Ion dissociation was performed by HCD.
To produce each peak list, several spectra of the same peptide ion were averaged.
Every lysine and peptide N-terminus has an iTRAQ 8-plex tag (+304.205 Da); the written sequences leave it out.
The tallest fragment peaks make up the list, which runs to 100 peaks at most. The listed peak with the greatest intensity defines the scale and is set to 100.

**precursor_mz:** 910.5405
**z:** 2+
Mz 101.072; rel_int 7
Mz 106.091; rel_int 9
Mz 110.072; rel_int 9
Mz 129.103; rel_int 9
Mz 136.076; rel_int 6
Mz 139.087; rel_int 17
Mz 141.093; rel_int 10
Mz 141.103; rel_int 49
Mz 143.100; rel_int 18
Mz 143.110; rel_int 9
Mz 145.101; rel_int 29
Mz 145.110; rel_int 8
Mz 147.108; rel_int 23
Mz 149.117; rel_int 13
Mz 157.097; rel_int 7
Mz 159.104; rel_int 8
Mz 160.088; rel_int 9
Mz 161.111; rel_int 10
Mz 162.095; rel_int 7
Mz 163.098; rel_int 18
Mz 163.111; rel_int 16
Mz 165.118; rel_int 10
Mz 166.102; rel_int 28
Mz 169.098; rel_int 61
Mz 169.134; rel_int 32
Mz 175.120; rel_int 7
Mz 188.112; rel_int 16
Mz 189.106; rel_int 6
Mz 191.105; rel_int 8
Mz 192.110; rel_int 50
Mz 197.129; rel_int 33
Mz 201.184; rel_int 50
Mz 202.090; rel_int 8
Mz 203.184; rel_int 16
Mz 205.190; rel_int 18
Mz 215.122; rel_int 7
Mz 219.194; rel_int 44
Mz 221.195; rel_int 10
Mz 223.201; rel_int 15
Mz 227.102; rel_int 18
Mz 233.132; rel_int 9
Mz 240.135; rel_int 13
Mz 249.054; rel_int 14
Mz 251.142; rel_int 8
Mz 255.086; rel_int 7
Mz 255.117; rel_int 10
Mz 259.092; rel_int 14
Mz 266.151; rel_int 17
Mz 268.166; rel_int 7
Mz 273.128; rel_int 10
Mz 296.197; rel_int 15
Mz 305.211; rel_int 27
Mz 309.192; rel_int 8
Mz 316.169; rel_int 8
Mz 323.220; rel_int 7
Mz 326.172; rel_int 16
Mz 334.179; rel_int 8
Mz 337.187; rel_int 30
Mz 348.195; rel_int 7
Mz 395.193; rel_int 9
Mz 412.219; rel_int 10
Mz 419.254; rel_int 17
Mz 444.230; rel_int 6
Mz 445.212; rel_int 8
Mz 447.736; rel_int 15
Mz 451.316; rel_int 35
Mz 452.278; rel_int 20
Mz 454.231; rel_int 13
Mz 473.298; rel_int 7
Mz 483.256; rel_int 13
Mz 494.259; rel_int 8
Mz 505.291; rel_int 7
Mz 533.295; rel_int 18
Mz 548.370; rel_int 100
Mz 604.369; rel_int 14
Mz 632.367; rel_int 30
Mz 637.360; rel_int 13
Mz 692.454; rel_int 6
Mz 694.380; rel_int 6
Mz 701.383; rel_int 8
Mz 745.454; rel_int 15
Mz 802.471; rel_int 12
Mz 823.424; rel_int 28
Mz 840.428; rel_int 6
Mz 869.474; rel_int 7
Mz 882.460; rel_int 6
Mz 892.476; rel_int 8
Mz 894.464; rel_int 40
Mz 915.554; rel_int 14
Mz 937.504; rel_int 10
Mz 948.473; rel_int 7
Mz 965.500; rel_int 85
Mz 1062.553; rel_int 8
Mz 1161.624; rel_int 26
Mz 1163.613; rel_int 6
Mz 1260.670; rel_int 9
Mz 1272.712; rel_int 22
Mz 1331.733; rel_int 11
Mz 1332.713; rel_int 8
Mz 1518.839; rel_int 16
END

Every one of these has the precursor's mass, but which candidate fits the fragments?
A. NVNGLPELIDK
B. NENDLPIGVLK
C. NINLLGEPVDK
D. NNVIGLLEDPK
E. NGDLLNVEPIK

Candidate D: NNVIGLLEDPK. b and y ions matched to peaks: 4 for A, 2 for B, 2 for C, 9 for D and 2 for E.

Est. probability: 0.99
Fragment matches:
  305.211 intact tag
  419.254 b1
  451.316 y1
  533.295 b2
  548.370 y2
  604.369 a3
  632.367 b3
  745.454 b4
  802.471 b5
  915.554 b6
  1272.712 b9